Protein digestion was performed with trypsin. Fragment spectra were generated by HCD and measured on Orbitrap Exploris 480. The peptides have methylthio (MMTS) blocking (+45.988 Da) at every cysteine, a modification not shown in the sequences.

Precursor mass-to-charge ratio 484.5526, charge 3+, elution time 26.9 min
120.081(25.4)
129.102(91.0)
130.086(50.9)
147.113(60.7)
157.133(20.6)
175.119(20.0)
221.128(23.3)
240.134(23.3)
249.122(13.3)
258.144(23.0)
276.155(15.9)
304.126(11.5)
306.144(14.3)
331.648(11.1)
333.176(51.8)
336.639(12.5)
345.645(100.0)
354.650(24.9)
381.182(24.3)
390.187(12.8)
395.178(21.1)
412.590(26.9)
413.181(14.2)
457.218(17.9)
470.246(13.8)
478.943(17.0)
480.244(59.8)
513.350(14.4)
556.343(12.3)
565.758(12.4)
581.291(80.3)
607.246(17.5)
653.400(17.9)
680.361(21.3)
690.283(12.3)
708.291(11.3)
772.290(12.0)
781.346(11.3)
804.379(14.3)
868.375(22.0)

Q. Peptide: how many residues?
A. 12 residues long.

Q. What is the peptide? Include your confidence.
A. EKHDDM[Oxidation]VTFGEK
Est. probability: 99%

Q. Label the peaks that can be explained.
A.
immonium F	120.081
y1-H2O	129.102
y1-NH3	130.086
y1	147.113
int TF-CO	221.128
b2-H2O	240.134
int TF	249.122
b2	258.144
y2	276.155
b5-H2O++	304.126
int TFG	306.144
y3	333.176
y4	480.244
y5	581.291
b5-H2O	607.246
y6	680.361
b6-CH4SO	708.291
b6	772.290